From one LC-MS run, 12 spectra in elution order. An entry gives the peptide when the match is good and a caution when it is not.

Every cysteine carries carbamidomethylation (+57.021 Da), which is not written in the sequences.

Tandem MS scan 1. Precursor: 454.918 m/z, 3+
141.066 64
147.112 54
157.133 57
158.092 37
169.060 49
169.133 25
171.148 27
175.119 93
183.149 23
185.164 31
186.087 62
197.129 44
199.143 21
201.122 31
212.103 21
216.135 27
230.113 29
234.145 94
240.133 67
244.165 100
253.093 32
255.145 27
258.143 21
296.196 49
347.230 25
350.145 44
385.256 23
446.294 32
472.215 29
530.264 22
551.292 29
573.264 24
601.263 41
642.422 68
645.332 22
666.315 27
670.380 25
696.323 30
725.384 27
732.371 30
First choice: GLSFTPEQRISK
ID confidence: possible
Peak annotations: [(147.112, "y1+"), (216.135, "y2-H2O+"), (234.145, "y2+"), (240.133, "b3-H2O+"), (258.143, "b3+"), (347.230, "y3+"), (732.371, "b7+")]

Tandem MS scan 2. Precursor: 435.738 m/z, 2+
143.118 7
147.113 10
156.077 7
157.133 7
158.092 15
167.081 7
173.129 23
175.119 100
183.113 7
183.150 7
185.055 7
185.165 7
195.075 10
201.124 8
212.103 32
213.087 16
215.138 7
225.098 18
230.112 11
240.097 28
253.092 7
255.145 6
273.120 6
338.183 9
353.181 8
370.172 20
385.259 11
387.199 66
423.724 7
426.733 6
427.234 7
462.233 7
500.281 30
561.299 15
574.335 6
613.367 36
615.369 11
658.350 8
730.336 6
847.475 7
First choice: QEILPDR
ID confidence: probable
Matched intensity: 56%
Bond coverage: 4 of 6
Protein match: Uncharacterized protein (MMYC01_202228, A0A175WA50)
Protein positions: 193-199
Residues the ladder does not order: Q1-E2, P5-D6
Peak annotations: [(158.092, "y1-NH3+"), (175.119, "y1+"), (213.087, "internal-PD"), (230.112, "a2+"), (240.097, "b2-H2O+"), (273.120, "y2-NH3+"), (353.181, "b3-H2O+"), (370.172, "y3-NH3+"), (387.199, "y3+"), (426.733, "p-H2O++"), (500.281, "y4+"), (613.367, "y5+")]

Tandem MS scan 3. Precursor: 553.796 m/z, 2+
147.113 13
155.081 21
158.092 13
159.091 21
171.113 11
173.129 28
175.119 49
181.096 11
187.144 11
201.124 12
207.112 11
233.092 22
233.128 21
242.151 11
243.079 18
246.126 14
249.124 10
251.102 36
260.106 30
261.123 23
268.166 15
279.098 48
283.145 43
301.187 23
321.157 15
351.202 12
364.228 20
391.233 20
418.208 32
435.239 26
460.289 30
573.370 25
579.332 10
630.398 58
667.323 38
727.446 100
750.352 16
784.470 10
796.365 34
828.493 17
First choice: none found

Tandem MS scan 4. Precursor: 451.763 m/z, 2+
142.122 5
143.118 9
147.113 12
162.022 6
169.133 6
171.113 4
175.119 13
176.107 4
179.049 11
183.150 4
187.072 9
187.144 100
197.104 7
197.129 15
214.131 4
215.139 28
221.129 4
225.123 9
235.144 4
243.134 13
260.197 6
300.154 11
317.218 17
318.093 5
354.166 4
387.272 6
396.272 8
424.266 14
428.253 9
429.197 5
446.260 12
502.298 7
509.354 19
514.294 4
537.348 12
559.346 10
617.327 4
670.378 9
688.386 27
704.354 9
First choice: TIELELGK
ID confidence: probable
Matched intensity: 62%
Bond coverage: 5 of 7
Protein match: Mitochondrial ATP-dependent helicase irc3 (MMYC01_203631, A0A175W992)
Protein positions: 145-152
Residues the ladder does not order: T1-I2, L6-G7
Peak annotations: [(143.118, "internal-LG-CO"), (147.113, "y1+"), (171.113, "internal-LG"), (187.144, "a2+"), (197.129, "b2-H2O+"), (215.139, "b2+"), (225.123, "internal-IE-H2O"), (243.134, "internal-IE"), (300.154, "internal-ELG"), (317.218, "y3+"), (428.253, "y4-H2O+"), (446.260, "y4+"), (559.346, "y5+"), (670.378, "y6-H2O+"), (688.386, "y6+")]

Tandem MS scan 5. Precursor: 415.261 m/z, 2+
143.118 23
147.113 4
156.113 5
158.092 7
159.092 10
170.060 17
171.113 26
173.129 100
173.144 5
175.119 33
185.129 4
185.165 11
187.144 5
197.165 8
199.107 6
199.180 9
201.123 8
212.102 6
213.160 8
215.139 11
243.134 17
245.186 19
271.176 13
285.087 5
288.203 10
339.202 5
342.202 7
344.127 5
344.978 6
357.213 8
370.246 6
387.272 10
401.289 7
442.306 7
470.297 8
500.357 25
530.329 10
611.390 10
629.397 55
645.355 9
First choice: SIELVIR
ID confidence: probable
Matched intensity: 60%
Bond coverage: 5 of 6
Protein match: Importin-11 (MMYC01_209008, A0A175VT36)
Protein positions: 797-803
Residues the ladder does not order: S1-I2
Peak annotations: [(158.092, "y1-NH3+"), (173.129, "a2+"), (175.119, "y1+"), (185.165, "internal-LV-CO"), (201.123, "b2+"), (213.160, "internal-LV"), (215.139, "internal-IE-CO"), (243.134, "internal-IE"), (271.176, "y2-NH3+"), (288.203, "y2+"), (342.202, "internal-ELV"), (370.246, "y3-NH3+"), (387.272, "y3+"), (500.357, "y4+"), (611.390, "y5-H2O+"), (629.397, "y5+")]

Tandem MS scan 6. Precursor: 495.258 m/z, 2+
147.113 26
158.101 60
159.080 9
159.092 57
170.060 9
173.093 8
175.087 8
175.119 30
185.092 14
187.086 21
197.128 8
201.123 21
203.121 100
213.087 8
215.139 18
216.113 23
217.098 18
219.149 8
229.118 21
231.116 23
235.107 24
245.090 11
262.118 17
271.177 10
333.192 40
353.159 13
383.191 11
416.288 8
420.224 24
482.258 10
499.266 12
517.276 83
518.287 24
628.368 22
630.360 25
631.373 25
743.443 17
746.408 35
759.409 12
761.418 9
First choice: MVELPSWK
ID confidence: probable
Matched intensity: 50%
Bond coverage: 6 of 7
Protein match: glutathione transferase (MMYC01_203051, A0A175W609)
Protein positions: 208-215
Residues the ladder does not order: M1-V2
Peak annotations: [(147.113, "y1+"), (159.092, "W immonium"), (185.092, "internal-PS"), (201.123, "internal-VE-CO"), (203.121, "a2+"), (229.118, "internal-VE"), (231.116, "b2+"), (333.192, "y2+"), (420.224, "y3+"), (499.266, "y4-H2O+"), (517.276, "y4+"), (630.360, "y5+"), (759.409, "y6+")]

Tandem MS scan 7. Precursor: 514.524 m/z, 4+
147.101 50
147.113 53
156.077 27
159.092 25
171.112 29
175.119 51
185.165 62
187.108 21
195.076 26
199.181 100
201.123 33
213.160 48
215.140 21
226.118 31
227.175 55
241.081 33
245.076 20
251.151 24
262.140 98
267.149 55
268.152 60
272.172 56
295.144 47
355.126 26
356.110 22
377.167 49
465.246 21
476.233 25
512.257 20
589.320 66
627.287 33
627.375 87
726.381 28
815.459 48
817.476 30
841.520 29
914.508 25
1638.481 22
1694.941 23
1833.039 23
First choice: ILQEDIKLDNFHLVDDK
ID confidence: probable
Matched intensity: 31%
Bond coverage: 7 of 16
Protein match: Uncharacterized protein (MMYC01_207561, A0A175W139)
Protein positions: 176-192
Residues the ladder does not order: Q3-F11
Peak annotations: [(147.113, "y1+"), (199.181, "a2+"), (227.175, "b2+"), (262.140, "y2+"), (377.167, "y3+"), (465.246, "internal-HLVD"), (476.233, "y4+"), (589.320, "y5+"), (726.381, "y6+")]

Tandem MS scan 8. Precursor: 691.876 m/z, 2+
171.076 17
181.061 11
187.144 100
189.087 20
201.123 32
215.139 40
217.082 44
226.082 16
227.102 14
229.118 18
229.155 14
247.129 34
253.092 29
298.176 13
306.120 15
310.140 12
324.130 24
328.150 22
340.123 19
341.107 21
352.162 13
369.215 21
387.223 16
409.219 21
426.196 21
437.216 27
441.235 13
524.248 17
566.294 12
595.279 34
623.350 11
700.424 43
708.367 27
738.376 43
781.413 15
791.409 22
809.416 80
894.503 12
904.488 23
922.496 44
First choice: unidentified

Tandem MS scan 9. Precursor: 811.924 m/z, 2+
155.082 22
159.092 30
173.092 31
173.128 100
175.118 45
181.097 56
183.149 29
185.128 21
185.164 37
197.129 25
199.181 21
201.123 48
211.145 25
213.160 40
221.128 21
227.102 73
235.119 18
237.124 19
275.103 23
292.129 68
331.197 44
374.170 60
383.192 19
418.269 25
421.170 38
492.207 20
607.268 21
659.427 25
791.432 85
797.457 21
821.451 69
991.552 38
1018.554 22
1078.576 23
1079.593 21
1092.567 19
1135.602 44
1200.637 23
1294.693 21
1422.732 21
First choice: YQEAINIPEFIGTK
ID confidence: probable
Matched intensity: 20%
Bond coverage: 6 of 13
Protein match: Mitochondrial sorting (MMYC01_204503, A0A175W4B3)
Protein positions: 304-317
Residues the ladder does not order: Y1-Q2, N6-I7, P8-F10, I11-K14
Peak annotations: [(275.103, "b2-NH3+"), (292.129, "b2+"), (418.269, "y4+"), (421.170, "b3+"), (492.207, "b4+"), (791.432, "y7+"), (1018.554, "y9+")]

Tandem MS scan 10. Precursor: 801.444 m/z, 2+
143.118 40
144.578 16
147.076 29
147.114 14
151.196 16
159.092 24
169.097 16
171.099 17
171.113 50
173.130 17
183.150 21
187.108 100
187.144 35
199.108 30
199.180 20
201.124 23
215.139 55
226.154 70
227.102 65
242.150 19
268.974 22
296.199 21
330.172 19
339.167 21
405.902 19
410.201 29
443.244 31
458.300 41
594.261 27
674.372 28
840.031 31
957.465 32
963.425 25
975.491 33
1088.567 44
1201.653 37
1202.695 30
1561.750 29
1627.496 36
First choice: no reliable match

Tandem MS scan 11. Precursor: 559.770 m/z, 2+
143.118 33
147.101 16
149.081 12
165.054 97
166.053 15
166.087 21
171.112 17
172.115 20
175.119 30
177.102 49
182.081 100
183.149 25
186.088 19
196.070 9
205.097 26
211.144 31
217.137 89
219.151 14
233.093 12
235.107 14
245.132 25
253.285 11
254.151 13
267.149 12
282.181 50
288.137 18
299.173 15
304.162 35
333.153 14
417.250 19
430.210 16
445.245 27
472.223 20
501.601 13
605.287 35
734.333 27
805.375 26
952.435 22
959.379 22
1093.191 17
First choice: none found

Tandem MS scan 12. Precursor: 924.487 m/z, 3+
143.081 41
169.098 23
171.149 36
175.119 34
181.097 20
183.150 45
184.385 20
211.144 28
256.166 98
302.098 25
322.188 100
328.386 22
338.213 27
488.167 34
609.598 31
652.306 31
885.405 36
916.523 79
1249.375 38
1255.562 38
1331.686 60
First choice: AALLPLAEEEFQKGSVGDLGVLPDFR
ID confidence: possible
Peak annotations: [(143.081, "b2+"), (175.119, "y1+"), (183.150, "internal-LP-CO"), (211.144, "internal-LP"), (256.166, "b3+"), (322.188, "y2+"), (916.523, "y8+"), (1331.686, "y13+")]

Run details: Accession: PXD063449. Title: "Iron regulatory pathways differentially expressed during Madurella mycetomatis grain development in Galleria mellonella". The origin of the sample is Madurella mycetomatis. Madurella mycetomatis grain formation was studied in a Galleria mellonella larval infection model by transcriptomics. The sample: strain: MM55; material: mycelia; treatment: iron limitation; time: 7 days; medium: iron-deplete yeast nitrogen base with glucose and glutamine, pH 6.5; extract: SDS lysate, FASP tryptic digest. The proteins underwent trypsin digestion. Spectra were acquired by HCD fragmentation; the instrument was Q Exactive.